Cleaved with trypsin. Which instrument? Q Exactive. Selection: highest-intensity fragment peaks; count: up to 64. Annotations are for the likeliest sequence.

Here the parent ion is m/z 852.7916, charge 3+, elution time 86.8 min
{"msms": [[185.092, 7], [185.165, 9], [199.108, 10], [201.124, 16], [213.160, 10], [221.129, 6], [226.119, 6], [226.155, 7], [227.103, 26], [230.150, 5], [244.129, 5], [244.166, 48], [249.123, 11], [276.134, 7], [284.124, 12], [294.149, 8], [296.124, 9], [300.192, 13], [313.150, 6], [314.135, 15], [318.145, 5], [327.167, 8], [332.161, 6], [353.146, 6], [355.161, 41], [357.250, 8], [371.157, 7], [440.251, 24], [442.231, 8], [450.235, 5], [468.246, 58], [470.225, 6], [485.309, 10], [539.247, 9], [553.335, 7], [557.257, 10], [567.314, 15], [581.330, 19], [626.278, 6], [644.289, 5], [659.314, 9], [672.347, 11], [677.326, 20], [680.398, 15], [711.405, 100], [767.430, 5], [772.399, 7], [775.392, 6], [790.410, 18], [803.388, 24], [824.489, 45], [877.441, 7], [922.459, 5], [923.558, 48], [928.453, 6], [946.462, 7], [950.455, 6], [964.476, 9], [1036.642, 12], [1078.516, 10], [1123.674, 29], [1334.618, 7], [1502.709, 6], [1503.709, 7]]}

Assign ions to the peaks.
244.166 → y2 +PK
357.250 → y3 +I
485.309 → y5 +GA
711.405 → y7 +PE
824.489 → y8 +I
923.558 → y9 +V
1036.642 → y10 +I
1123.674 → y11 +S
249.123 → b2 +FT
677.326 → b7
790.410 → b8 +L
877.441 → b9 +S
964.476 → b10 +S
1334.618 → b14
226.155 → y2-H2O
553.335 → y11-H2O^2+
318.145 → b3-H2O
659.314 → b7-H2O
772.399 → b8-H2O
946.462 → b10-H2O
1502.709 → b16-H2O
1503.709 → b16-NH3
221.129 → a2
185.092 → internal-SP
185.165 → internal-VL-CO
199.108 → internal-PE-CO
201.124 → internal-LS
213.160 → internal-VL
226.119 → internal-SGV-H2O
227.103 → internal-PE
244.129 → internal-SGV
284.124 → internal-PEG
296.124 → internal-SPE-H2O
300.192 → internal-VLS
314.135 → internal-SPE
355.161 → internal-PEGA
371.157 → internal-PESG
468.246 → internal-PEGAI
470.225 → internal-PESGV
557.257 → internal-PESGVS

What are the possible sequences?
FTSQGGVLSSPESGVSIVIPEGAIPK 99%

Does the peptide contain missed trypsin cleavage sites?
No site was missed.

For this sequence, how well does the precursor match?
The calculated m/z comes out at 852.7900, for an error of +1.8 ppm.

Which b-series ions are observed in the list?
b2, b7, b8, b9, b10 and b14.

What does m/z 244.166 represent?
The peak at m/z 244.166 is the ion y2, which here means the last 2 residues (PK), charge 1+.